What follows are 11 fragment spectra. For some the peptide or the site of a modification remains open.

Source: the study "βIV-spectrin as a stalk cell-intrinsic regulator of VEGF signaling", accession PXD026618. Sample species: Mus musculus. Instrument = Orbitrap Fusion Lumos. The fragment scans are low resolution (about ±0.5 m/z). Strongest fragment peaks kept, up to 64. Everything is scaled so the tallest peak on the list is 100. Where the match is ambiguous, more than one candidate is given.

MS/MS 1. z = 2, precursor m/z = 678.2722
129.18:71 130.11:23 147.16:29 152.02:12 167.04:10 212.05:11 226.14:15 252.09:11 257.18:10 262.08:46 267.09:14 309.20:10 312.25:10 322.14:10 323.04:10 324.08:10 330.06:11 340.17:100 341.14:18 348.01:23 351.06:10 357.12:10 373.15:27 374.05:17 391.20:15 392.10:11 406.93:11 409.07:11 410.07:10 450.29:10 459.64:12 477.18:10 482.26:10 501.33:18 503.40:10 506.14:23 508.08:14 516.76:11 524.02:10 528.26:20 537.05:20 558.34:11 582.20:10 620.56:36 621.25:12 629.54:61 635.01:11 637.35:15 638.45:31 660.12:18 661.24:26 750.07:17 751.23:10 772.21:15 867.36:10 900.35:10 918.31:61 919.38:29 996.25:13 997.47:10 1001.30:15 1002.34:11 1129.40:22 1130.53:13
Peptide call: KGAT[+79.9663]PAEDDEDK
Match confidence: 0.99
Close rivals: none
Modified residues: phosphorylation on T4
Mass error: +0.6 ppm
Protein: Elongation factor 1-delta (Eef1d, P57776)
Location: 144-155
Measured neutral mass: 1354.530 Da
Peak annotations: 340.17: b_4-H3PO4, 129.18: y_1-H2O or b_3²⁺, 629.54: p-H3PO4²⁺, 918.31: y_8, 262.08: y_2, 147.16: y_1, 919.38: y_8 M+1, 373.15: y_3-H2O, 506.14: y_4, 1129.40: y_11-H3PO4, 501.33: y_9-H3PO4²⁺, 637.35: b_7-H3PO4, 1001.30: y_9-H3PO4, 391.20: y_3, 1130.53: y_11-H3PO4 M+1, 621.25: y_5, 459.64: y_8²⁺, 1002.34: y_9-H3PO4 M+1, 867.36: b_9-H3PO4, 900.35: y_8-H2O, 257.18: b_3

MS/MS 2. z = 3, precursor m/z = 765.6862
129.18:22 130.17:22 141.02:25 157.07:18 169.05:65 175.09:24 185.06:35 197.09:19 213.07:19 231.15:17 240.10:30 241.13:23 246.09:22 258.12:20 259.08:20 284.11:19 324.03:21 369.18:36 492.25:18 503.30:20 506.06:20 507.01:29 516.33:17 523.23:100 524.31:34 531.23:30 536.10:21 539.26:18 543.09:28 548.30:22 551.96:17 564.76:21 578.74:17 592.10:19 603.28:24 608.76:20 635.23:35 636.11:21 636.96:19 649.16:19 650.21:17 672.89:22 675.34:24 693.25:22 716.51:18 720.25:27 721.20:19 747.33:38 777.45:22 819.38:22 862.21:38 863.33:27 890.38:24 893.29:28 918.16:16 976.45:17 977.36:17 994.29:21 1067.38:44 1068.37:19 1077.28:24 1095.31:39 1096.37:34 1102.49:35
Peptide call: RYWEEETTPAAVATS[+79.9663]PGPPR
Match confidence: 0.95
Close rivals: none
Modified residues: phosphorylation on S15
Mass error: -0.0 ppm
Protein: WD repeat-containing protein 46 (Wdr46, Q9Z0H1)
Location: 27-46
Measured neutral mass: 2294.037 Da
Peak annotations: 523.23: y_5, 1067.38: a_8, 1095.31: b_8, 862.21: y_8, 369.18: y_3, 185.06: y_3²⁺, 635.23: b_4, 524.31: y_5 M+1, 1096.37: b_8 M+1, 893.29: b_6, 863.33: y_8 M+1, 175.09: y_1, 548.30: b_8²⁺, 994.29: b_7, 503.30: y_11-H3PO4²⁺, 157.07: y_1-H2O, 551.96: y_12-H3PO4²⁺ or y_11²⁺

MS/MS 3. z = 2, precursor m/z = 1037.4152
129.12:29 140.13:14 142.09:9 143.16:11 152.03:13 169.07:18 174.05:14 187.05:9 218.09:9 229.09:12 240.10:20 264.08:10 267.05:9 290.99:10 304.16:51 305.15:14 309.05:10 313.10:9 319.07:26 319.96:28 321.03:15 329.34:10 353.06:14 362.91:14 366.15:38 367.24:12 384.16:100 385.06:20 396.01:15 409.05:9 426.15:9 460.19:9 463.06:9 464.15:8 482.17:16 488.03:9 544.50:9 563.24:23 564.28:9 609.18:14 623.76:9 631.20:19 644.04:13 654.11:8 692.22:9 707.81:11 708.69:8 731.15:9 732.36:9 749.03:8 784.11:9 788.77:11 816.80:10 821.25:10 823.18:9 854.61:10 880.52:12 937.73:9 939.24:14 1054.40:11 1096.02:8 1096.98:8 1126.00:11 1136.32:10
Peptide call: none found
Measured neutral mass: 2072.816 Da

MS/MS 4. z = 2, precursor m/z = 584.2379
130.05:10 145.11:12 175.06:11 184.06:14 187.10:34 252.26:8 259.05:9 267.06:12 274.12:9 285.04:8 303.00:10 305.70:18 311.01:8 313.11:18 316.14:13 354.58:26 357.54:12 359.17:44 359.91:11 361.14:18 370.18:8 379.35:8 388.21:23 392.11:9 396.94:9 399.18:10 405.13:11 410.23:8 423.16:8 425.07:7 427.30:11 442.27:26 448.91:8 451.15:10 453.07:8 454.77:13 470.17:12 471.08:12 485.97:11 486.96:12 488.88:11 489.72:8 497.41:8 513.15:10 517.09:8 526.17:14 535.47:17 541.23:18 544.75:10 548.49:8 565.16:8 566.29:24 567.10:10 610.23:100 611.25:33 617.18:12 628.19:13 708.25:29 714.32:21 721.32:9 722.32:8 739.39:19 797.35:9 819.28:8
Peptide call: GSGEEPAT[+79.9663]PSR
Match confidence: 0.98
Close rivals: none
Modified residues: phosphorylation on T8
Mass error: +0.6 ppm
Protein: Ran GTPase-activating protein 1 (Rangap1, P46061)
Location: 404-414
Measured neutral mass: 1166.461 Da
Peak annotations: 610.23: y_6-H3PO4 or b_7-H2O, 359.17: y_3, 611.25: y_5, 708.25: y_6, 442.27: y_4-H3PO4, 739.39: y_7-H3PO4, 313.11: b_4-H2O, 535.47: p-H3PO4²⁺, 184.06: b_3-H2O, 628.19: b_7, 145.11: b_2, 175.06: y_1, 513.15: y_5-H3PO4, 303.00: a_4, 819.28: y_7-H2O

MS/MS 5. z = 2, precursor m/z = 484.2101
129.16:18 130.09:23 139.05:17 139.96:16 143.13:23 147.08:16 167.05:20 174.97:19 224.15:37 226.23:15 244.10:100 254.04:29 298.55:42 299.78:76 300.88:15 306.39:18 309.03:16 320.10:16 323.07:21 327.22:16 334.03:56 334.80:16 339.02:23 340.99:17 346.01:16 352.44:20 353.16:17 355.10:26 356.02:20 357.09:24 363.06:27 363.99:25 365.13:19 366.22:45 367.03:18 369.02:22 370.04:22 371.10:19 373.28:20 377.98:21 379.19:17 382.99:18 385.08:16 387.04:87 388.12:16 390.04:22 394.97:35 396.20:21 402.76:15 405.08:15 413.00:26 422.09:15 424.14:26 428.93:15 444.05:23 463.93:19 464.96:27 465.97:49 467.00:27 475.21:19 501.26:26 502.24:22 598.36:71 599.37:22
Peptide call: DSS[+79.9663]PGSLPK
Match confidence: 0.70
Close rivals: DS[+79.9663]SPGSLPK 0.25
Protein: Probable ATP-dependent RNA helicase DDX20 (Ddx20, Q9JJY4)
Location: 567-575
Measured neutral mass: 966.406 Da
Peak annotations (first sequence): 244.10: y_2, 299.78: y_6²⁺, 598.36: y_6, 501.26: y_5, 357.09: y_3, 369.02: b_4-H3PO4, 599.37: y_6 M+1, 174.97: a_2, 475.21: p-H2O²⁺, 147.08: y_1

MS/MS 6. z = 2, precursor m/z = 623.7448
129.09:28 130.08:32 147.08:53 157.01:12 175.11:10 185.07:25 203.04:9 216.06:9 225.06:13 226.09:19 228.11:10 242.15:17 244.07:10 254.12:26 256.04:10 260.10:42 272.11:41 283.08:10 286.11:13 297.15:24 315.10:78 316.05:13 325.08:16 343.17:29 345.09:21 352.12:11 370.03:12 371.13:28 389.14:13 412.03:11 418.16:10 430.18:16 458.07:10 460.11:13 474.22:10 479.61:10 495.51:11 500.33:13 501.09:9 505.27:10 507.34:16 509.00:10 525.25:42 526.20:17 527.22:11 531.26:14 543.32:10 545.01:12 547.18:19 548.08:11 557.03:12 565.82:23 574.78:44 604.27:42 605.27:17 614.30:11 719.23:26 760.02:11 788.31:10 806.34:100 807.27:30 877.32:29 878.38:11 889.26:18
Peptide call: SDS[+79.9663]ASDSQEIK
Match confidence: 0.75
Close rivals: S[+79.9663]DSASDSQEIK 0.20
Protein: Glycylpeptide N-tetradecanoyltransferase 2 (Nmt2, O70311)
Location: 66-76
Measured neutral mass: 1245.475 Da
Peak annotations (first sequence): 806.34: y_7, 147.08: y_1, 574.78: p-H3PO4²⁺, 260.10: y_2, 604.27: y_5, 272.11: b_3-H3PO4, 807.27: y_7 M+1, 877.32: y_8, 371.13: y_3-H2O, 719.23: y_6, 185.07: b_2-H2O, 889.26: b_9-H3PO4, 605.27: y_5 M+1, 242.15: y_2-H2O, 430.18: b_5-H3PO4 or y_8-H2O²⁺, 389.14: y_3, 370.03: b_3, 878.38: y_8 M+1, 788.31: y_7-H2O, 203.04: b_2

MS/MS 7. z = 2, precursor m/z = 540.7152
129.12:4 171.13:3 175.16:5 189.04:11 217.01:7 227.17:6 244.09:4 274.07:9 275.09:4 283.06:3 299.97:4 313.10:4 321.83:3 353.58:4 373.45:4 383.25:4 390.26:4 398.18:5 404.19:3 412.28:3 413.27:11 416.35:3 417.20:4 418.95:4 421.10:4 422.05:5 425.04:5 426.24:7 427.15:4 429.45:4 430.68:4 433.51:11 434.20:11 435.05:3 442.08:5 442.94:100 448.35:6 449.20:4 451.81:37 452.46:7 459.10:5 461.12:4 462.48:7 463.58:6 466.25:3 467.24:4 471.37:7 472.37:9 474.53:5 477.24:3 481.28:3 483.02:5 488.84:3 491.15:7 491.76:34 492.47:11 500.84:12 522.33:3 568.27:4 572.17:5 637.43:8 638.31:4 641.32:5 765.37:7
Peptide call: no confident match
Measured neutral mass: 1079.416 Da

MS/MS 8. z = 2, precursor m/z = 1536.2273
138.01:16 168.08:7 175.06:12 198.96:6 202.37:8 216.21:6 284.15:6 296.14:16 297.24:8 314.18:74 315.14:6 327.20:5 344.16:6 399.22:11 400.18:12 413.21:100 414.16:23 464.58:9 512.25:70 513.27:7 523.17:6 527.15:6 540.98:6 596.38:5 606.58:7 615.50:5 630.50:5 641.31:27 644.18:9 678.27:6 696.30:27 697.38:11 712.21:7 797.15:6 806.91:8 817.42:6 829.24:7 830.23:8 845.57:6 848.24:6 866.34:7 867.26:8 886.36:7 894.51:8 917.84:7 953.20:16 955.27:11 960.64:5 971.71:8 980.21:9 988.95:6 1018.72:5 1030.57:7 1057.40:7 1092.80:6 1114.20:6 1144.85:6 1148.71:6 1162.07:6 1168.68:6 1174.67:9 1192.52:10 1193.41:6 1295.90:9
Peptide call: unknown
Measured neutral mass: 3070.440 Da

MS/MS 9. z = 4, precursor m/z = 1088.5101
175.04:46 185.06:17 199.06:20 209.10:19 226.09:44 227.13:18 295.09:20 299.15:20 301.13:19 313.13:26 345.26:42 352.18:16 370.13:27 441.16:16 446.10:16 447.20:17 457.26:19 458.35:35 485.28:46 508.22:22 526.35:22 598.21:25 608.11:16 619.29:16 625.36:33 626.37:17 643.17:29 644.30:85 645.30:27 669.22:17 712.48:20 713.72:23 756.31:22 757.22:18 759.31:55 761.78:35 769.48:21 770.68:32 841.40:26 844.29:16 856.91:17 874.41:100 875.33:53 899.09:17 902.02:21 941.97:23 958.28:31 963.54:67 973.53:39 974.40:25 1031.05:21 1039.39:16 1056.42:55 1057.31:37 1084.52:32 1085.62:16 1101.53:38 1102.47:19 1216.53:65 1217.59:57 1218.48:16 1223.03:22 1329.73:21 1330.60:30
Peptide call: unidentified
Measured neutral mass: 4350.011 Da

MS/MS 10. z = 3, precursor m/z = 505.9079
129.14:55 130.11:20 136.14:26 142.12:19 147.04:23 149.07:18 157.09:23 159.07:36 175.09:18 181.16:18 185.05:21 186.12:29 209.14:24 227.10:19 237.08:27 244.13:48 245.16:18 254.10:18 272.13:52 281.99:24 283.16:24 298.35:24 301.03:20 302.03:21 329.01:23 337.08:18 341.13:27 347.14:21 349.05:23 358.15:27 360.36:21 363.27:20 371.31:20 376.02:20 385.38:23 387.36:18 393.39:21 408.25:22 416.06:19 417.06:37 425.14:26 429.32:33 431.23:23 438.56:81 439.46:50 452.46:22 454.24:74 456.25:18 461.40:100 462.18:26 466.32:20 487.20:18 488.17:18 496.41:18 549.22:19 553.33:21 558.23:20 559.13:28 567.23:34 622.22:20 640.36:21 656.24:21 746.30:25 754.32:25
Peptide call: no confident match
Measured neutral mass: 1514.702 Da

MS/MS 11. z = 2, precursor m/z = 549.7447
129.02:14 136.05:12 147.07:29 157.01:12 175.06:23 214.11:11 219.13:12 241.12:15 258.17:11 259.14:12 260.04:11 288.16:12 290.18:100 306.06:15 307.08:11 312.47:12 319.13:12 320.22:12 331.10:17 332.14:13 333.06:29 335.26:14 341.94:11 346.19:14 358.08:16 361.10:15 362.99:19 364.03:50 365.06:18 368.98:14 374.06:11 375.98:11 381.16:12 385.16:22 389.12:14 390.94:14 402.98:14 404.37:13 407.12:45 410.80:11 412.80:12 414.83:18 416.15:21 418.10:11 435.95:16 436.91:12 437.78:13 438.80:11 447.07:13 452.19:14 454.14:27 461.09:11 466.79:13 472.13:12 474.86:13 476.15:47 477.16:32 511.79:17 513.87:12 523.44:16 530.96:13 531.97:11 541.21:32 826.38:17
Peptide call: unassigned
Measured neutral mass: 1097.475 Da